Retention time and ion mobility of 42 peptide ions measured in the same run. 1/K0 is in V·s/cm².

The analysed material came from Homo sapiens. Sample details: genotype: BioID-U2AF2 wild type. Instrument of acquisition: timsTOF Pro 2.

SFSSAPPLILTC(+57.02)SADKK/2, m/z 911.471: 62.4 min, 1/K0 1.242
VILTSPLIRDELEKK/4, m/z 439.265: 61.8 min, 1/K0 0.783
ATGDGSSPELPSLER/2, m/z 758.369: 56.8 min, 1/K0 1.028
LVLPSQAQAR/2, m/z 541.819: 45.9 min, 1/K0 0.886
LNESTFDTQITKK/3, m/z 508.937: 44.8 min, 1/K0 0.829
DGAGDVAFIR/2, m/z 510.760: 57.6 min, 1/K0 0.863
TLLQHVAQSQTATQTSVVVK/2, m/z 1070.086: 56.2 min, 1/K0 1.259
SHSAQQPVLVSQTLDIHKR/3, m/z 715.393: 44.7 min, 1/K0 0.998
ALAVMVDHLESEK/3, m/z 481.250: 57.5 min, 1/K0 0.852
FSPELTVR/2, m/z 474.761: 53.9 min, 1/K0 0.853
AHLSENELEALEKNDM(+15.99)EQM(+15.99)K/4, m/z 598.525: 50.6 min, 1/K0 0.884
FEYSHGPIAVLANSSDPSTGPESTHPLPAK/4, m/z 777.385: 66.2 min, 1/K0 1.021
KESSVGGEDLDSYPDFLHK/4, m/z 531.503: 61.1 min, 1/K0 0.824
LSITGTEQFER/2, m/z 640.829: 57.1 min, 1/K0 0.964
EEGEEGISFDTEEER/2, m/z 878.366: 55.2 min, 1/K0 1.072
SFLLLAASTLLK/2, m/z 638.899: 100.2 min, 1/K0 0.961
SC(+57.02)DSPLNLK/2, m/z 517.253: 45.2 min, 1/K0 0.876
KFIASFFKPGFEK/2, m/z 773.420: 61.8 min, 1/K0 1.098
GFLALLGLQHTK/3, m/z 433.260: 78.5 min, 1/K0 0.817
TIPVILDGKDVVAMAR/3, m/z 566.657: 76.6 min, 1/K0 0.876
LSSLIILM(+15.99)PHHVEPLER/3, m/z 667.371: 67.3 min, 1/K0 0.975
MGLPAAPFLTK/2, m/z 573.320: 77.3 min, 1/K0 0.895
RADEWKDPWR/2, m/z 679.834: 42.9 min, 1/K0 0.965
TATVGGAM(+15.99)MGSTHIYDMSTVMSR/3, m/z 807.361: 67.7 min, 1/K0 1.083
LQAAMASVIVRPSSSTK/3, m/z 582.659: 54.8 min, 1/K0 0.925
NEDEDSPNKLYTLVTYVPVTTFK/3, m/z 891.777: 91.2 min, 1/K0 1.016
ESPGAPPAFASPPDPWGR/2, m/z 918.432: 74.6 min, 1/K0 1.132
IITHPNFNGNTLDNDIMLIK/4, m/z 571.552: 79.4 min, 1/K0 0.908
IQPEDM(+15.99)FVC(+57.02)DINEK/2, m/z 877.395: 62.9 min, 1/K0 1.092
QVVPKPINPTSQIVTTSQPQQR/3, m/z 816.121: 57.1 min, 1/K0 0.996
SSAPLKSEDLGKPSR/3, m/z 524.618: 29.3 min, 1/K0 0.881
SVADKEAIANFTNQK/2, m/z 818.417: 47.7 min, 1/K0 1.090
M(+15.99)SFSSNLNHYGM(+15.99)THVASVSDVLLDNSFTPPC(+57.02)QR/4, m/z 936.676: 78.1 min, 1/K0 0.940
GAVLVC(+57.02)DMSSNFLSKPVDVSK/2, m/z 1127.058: 76.3 min, 1/K0 1.305
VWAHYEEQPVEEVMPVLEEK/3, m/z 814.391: 78.2 min, 1/K0 0.974
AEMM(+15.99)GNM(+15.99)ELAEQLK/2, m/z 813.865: 52.1 min, 1/K0 1.057
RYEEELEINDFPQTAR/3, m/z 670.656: 61.5 min, 1/K0 0.884
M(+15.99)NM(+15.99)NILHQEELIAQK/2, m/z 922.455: 54.2 min, 1/K0 1.150
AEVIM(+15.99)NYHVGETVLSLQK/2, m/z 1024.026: 67.4 min, 1/K0 1.246
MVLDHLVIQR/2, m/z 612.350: 61.1 min, 1/K0 0.985
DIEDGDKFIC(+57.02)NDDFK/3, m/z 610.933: 62.2 min, 1/K0 0.835
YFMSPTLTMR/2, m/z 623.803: 68.7 min, 1/K0 0.953